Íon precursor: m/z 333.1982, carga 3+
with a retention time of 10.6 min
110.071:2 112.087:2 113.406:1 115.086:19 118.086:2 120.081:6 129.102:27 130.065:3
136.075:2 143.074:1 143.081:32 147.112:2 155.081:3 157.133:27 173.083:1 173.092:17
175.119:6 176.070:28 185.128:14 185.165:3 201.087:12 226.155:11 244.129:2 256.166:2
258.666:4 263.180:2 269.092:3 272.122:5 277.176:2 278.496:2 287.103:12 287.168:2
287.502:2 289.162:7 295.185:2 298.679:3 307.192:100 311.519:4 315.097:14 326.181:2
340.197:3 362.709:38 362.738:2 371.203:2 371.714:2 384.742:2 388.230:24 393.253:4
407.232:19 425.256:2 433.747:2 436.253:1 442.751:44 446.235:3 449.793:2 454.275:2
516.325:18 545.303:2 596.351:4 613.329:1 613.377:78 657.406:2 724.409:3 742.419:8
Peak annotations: 175.119 (y1) | 289.162 (y2) | 388.230 (y3) | 516.325 (y4) | 258.666 (y4(2+)) | 613.377 (y5) | 307.192 (y5(2+)) | 742.419 (y6) | 371.714 (y6(2+)) | 407.232 (y7(2+)) | 442.751 (y8(2+)) | 185.128 (b2) | 256.166 (b3) | 371.203 (y3-NH3) | 596.351 (y5-NH3) | 298.679 (y5-NH3(2+)) | 724.409 (y6-H2O) | 362.709 (y6-H2O(2+)) | 433.747 (y8-H2O(2+)) | 157.133 (a2) | 115.086 (int(AA-CO)) | 143.081 (int(AA)) | 173.092 (int(AE-CO)) | 201.087 (int(AE)) | 226.155 (int(PK)) | 272.122 (int(AAE)) | 112.087 (imm. R-NH3)
Shortlist:
#1 LAAEPKVNR	near certain, 99%
Modifications: none | Molecular formula: C43H76N14O13 | Mass error: +1.1 ppm | Share of listed intensity explained: 76% | Neutral mass: 996.573 Da

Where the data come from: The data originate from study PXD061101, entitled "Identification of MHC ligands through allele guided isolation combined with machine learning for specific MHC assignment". In terms of species, the sample is from Homo sapiens. W6/32 immunoprecipitation of MHC class I from CHAPS lysates, TFA elution, split onto C18 Sep-Pak with 5/20/35/50% ACN or sequential elution, C18 desalting; nanoLC (EASY-nLC 1200, C18-AQ, 44 min) on Orbitrap Exploris 480 / Q Exactive, DDA. Recorded for this sample: strain: LP-1; material: cell line MHC class I immunopeptides; extract: 20% acetonitrile C18 elution. The peptides under study were measured in the absence of a protease digestion step. Tandem mass spectra were obtained by HCD.